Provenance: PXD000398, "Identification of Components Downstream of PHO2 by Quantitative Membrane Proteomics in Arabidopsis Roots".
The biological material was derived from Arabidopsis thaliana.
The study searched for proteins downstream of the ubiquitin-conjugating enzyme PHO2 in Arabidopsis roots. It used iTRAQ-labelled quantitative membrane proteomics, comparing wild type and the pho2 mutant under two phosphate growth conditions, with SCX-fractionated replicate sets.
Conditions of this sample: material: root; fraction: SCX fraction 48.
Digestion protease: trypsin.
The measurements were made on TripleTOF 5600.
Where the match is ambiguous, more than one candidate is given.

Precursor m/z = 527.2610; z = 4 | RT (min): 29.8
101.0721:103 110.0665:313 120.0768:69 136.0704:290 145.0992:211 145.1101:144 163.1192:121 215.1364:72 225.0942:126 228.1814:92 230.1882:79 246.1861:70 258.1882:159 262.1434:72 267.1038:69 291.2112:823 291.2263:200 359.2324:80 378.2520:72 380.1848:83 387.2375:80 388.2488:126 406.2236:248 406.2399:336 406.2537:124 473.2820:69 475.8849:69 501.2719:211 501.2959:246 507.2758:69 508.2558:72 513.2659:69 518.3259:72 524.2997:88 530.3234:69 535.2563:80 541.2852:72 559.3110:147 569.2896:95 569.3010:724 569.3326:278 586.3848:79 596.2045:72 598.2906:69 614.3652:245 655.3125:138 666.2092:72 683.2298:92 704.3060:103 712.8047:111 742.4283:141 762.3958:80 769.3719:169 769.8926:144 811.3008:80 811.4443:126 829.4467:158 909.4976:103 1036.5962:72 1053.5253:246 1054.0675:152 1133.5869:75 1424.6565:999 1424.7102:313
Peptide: (itraq4)-IENLQSHDNNDIYDK(itraq4), probability 99%
PTMs: an iTRAQ 4-plex tag on the N-terminus and an iTRAQ 4-plex tag on K15
Backbone bonds with an ion: 12 of 14
Observed mass: 2105.015 Da
Peaks accounted for: 291.21 is y1, 406.24 is y2, 569.30 is y3, 258.19 is b1, 387.24 is b2, 501.27 is b3, 614.37 is b4, 742.43 is b5, 829.45 is b6, 598.29 is b9 2+, 655.31 is b10 2+, 1424.66 is b11, 769.37 is b12 2+, 811.44 is b6-H2O, 704.31 is b11-NH3 2+, 359.23 is a2, 473.28 is a3, 145.11 is tag ion